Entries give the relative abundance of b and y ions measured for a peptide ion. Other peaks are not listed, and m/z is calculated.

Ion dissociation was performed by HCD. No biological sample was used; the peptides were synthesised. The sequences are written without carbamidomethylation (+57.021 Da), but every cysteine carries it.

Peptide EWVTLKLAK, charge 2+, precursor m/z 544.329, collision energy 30
147.11 [20.72] <y1>
218.15 [13.56] <y2>
316.13 [33.03] <b2>
331.23 [17.03] <y3>
337.23 [9.71] <y6++>
386.77 [19.27] <y7++>
415.20 [3.62] <b3>
459.33 [24.46] <y4>
479.81 [12.17] <y8++>
516.25 [1.87] <b4>
572.41 [25.88] <y5>
629.33 [0.82] <b5>
673.46 [100.00] <y6>
772.53 [80.57] <y7>
870.51 [2.61] <b7>
941.55 [3.70] <b8>
958.61 [1.82] <y8>

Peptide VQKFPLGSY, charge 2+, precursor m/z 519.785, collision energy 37
182.08 [100.00] <y1>
228.13 [32.15] <b2>
269.11 [37.52] <y2>
300.68 [1.96] <b5++>
326.13 [8.01] <y3>
356.23 [4.96] <b3>
439.22 [5.52] <y4>
503.30 [28.96] <b4>
536.27 [91.70] <y5>
600.35 [3.52] <b5>
683.34 [24.22] <y6>
770.46 [2.09] <b7>
811.43 [24.94] <y7>
857.49 [1.19] <b8>
939.49 [4.07] <y8>

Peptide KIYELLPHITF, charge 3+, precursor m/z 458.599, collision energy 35
166.09 [100.00] <y1>
242.19 [8.83] <b2>
267.13 [8.97] <y2>
267.65 [1.75] <b4++>
307.67 [1.55] <y5++>
380.73 [0.56] <b6++>
405.25 [9.73] <b3>
429.26 [0.85] <b7++>
497.79 [23.57] <b8++>
517.28 [21.36] <y4>
534.29 [39.75] <b4>
554.33 [2.29] <b9++>
604.86 [2.40] <b10++>
614.33 [71.97] <y5>
647.38 [88.67] <b5>
727.41 [5.05] <y6>
760.46 [11.35] <b6>
857.51 [4.50] <b7>
994.57 [2.82] <b8>

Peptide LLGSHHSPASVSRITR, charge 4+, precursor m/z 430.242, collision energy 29
175.12 [4.84] <y1>
227.18 [6.82] <b2>
329.53 [1.60] <y9+++>
389.25 [0.76] <y3>
404.23 [8.13] <y11+++>
409.75 [0.95] <y7++>
443.91 [3.12] <b13+++>
445.26 [2.50] <y8++>
449.91 [20.17] <y12+++>
478.92 [4.89] <y13+++>
493.79 [26.93] <y9++>
497.93 [100.00] <y14+++>
508.29 [1.24] <b5>
515.28 [2.49] <b15+++>
535.63 [79.88] <y15+++>
537.31 [45.65] <y10++>
587.30 [1.75] <b12++>
605.84 [52.69] <y11++>
645.35 [1.61] <b6>
674.37 [3.04] <y12++>
746.39 [1.92] <y14++>
986.57 [1.02] <y9>

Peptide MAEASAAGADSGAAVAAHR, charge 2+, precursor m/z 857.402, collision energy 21
175.12 [10.57] <y1>
203.08 [4.28] <b2>
312.18 [20.00] <y2>
332.13 [7.19] <b3>
383.21 [22.44] <y3>
403.16 [12.01] <b4>
454.25 [34.40] <y4>
490.20 [8.14] <b5>
553.32 [9.11] <y5>
561.23 [20.26] <b6>
612.81 [8.51] <y14++>
624.36 [9.86] <y6>
632.27 [31.42] <b7>
656.32 [14.47] <y15++>
689.29 [11.18] <b8>
691.84 [24.29] <y16++>
752.42 [15.56] <y8>
756.36 [19.19] <y17++>
760.33 [13.01] <b9>
791.88 [11.57] <y18++>
839.45 [45.34] <y9>
875.36 [26.15] <b10>
954.48 [42.80] <y10>
962.39 [7.71] <b11>
1025.51 [23.38] <y11>
1082.53 [100.00] <y12>
1090.45 [7.58] <b13>
1153.57 [70.26] <y13>
1161.48 [4.10] <b14>
1224.61 [28.03] <y14>
1260.55 [18.05] <b15>
1311.64 [25.85] <y15>
1331.59 [3.71] <b16>
1382.68 [5.49] <y16>
1402.63 [8.41] <b17>
1539.69 [7.46] <b18>

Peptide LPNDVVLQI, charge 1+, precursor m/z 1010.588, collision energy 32
211.14 [11.68] <b2>
260.16 [6.42] <y2>
325.19 [8.56] <b3>
373.24 [3.11] <y3>
440.21 [100.00] <b4>
539.28 [95.61] <b5>
638.35 [91.85] <b6>
751.43 [14.23] <b7>
879.49 [8.19] <b8>

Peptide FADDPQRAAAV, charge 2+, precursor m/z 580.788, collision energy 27
118.09 [18.42] <y1>
189.12 [49.41] <y2>
219.11 [69.19] <b2>
260.16 [3.51] <y3>
331.20 [2.15] <y4>
334.14 [29.10] <b3>
356.71 [14.98] <y7++>
414.22 [1.29] <y8++>
415.69 [8.81] <b7++>
449.17 [41.60] <b4>
451.21 [35.23] <b8++>
471.74 [1.33] <y9++>
486.73 [63.48] <b9++>
487.30 [6.94] <y5>
507.25 [1.53] <y10++>
522.25 [35.33] <b10++>
546.22 [1.11] <b5>
615.36 [5.92] <y6>
674.28 [2.45] <b6>
712.41 [100.00] <y7>
827.44 [22.01] <y8>
830.38 [8.09] <b7>
901.42 [12.61] <b8>
942.46 [67.72] <y9>
972.45 [44.29] <b9>
1013.50 [16.19] <y10>
1043.49 [20.18] <b10>

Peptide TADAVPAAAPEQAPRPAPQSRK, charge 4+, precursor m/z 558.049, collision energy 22
147.11 [0.64] <y1>
173.09 [3.24] <b2>
288.12 [2.81] <b3>
359.16 [10.19] <b4>
458.22 [16.76] <b5>
487.94 [26.29] <y13+++>
511.61 [5.99] <y14+++>
518.80 [1.89] <y9++>
555.28 [1.43] <b6>
591.32 [100.00] <y17+++>
618.35 [3.09] <y11++>
624.35 [58.98] <y18+++>
626.31 [2.15] <b7>
697.35 [6.44] <b8>
731.40 [29.64] <y13++>
766.92 [3.63] <y14++>
768.39 [4.25] <b9>
802.44 [5.74] <y15++>
837.96 [1.43] <y16++>
886.48 [3.56] <y17++>

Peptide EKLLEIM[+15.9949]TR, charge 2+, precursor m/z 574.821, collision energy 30
175.12 [4.14] <y1>
258.14 [22.45] <b2>
276.17 [6.27] <y2>
371.23 [51.46] <b3>
423.20 [13.06] <y3>
437.24 [0.69] <b7++>
446.25 [0.89] <y7++>
484.31 [9.99] <b4>
510.30 [22.11] <y8++>
536.29 [41.14] <y4>
613.36 [3.64] <b5>
665.33 [72.61] <y5>
726.44 [0.81] <b6>
778.41 [100.00] <y6>
873.48 [2.60] <b7>
891.50 [95.80] <y7>

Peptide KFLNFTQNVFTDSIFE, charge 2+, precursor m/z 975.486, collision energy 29
148.06 [15.45] <y1>
276.17 [4.41] <b2>
295.13 [100.00] <y2>
389.25 [8.16] <b3>
497.26 [4.64] <b8++>
546.80 [12.02] <b9++>
620.33 [8.14] <b10++>
650.37 [13.23] <b5>
670.85 [8.47] <b11++>
728.37 [11.49] <b12++>
751.41 [6.23] <b6>
771.88 [35.16] <b13++>
828.43 [6.36] <b14++>
879.47 [10.22] <b7>
901.96 [8.80] <b15++>
993.52 [8.78] <b8>
1092.58 [43.60] <b9>
1239.65 [24.04] <b10>
1340.70 [6.18] <b11>
1542.76 [4.46] <b13>